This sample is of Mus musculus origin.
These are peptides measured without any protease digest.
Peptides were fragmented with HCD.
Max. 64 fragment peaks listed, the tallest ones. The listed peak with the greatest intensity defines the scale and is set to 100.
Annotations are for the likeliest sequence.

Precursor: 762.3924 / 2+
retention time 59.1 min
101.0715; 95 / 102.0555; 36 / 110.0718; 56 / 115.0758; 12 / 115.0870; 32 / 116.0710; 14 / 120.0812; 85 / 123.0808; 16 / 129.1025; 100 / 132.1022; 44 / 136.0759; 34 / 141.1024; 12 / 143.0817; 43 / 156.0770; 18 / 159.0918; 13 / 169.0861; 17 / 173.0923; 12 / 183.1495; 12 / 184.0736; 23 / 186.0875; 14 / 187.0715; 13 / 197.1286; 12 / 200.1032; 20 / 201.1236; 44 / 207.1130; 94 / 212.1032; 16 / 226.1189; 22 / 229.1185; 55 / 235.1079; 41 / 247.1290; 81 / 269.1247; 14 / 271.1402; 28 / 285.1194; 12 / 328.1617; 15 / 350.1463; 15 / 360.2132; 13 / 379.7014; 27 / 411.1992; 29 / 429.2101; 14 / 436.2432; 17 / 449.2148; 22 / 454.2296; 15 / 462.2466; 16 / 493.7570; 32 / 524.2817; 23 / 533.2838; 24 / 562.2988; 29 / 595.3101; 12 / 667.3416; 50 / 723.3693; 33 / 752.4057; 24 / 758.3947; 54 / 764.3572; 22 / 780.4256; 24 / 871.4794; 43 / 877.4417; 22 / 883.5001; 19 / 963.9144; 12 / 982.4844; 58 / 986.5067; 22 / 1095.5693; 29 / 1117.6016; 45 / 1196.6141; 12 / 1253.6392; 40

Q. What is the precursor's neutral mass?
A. Evaluating 2 × (m/z − 1.00728) gives 1522.770 Da.

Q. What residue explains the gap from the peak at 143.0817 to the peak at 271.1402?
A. Between the peaks lies a gap of 128.0585, matching glutamine (Q), for which the residue mass is 128.0586.

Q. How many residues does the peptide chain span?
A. The peptide is 15 residues long.

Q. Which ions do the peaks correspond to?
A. 667.3416 y6, 780.4256 y7 +L, 982.4844 y9 +SD, 1095.5693 y10 +I, 1196.6141 y11 +T, 1253.6392 y12 +G, 143.0817 b2 +AA, 271.1402 b3 +Q, 328.1617 b4 +G, 429.2101 b5 +T, 201.1236 y2-H2O, 877.4417 y8-H2O, 411.1992 b5-H2O, 524.2817 b6-H2O, 115.0870 a2, 350.1463 internal PDH, 449.2148 internal PDHV, 562.2988 internal PDHVL, 101.0715 immonium Q, 110.0718 immonium H

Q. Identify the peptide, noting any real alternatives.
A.
#1 AAQGTISDLPDHVLS	confident

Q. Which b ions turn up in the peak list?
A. b2, b3, b4 and b5.

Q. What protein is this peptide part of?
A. UMAP1-MVP12 associated (UMA) domain containing 1 (Umad1, E0CX23), residues 121 to 135; number of other genes with the same peptide: 1.

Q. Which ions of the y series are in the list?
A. y6, y7, y9, y10, y11 and y12.

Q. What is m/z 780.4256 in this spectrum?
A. The peak at m/z 780.4256 comes from y7, that is, the last 7 residues (LPDHVLS), charge 1+.